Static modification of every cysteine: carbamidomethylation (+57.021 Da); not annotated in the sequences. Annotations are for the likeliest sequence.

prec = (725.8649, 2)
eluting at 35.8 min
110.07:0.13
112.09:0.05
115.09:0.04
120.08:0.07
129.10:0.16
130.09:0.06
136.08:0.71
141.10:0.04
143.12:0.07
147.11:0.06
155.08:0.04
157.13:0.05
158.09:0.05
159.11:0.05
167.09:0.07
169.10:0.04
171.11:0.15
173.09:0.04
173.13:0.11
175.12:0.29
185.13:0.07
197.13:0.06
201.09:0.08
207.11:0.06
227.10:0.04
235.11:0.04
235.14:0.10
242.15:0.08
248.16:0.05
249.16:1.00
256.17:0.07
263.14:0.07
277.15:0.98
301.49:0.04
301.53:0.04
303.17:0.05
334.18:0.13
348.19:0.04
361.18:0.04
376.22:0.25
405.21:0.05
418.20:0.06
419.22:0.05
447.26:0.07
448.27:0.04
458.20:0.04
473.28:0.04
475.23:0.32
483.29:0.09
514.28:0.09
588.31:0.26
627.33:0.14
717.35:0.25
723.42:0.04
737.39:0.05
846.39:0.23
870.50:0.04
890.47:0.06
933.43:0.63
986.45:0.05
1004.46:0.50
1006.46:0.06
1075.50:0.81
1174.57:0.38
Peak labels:
imm R-NH3 112.09
imm Y 136.08
VA-CO internal 143.12
y(1)-NH3 158.09
VA internal 171.11
y(1) 175.12
YV-CO internal 235.14
VAA internal 242.15
a(2) 249.16
YV internal 263.14
b(2) 277.15
YVA internal 334.18
y(3) 361.18
b(3) 376.22
YVAA internal 405.21
y(4) 418.20
b(4) 447.26
y(5)-NH3 458.20
y(5) 475.23
y(6) 588.31
y(7) 717.35
y(8) 846.39
y(9) 933.43
y(10)-H2O 986.45
y(10) 1004.46
y(11) 1075.50
y(12) 1174.57
Ranking:
* LYVAASEEIGGGER (firm)
Mods: none
Error: +3.6 ppm
Protein: ABC transporter substrate-binding protein (OGH68_05380, A0ABY6I5C6)
Position in protein: 492-505
Protein's organism: Streptomyces peucetius
Measured neutral mass: 1449.715 Da

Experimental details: This sample is of Streptomyces peucetius subsp. caesius origin. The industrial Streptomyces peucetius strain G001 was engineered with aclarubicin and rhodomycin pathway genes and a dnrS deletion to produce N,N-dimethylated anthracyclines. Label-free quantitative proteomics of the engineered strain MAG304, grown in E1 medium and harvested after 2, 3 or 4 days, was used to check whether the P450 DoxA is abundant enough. The protease here was trypsin. MS instrument: Q Exactive HF | fragmentation: HCD.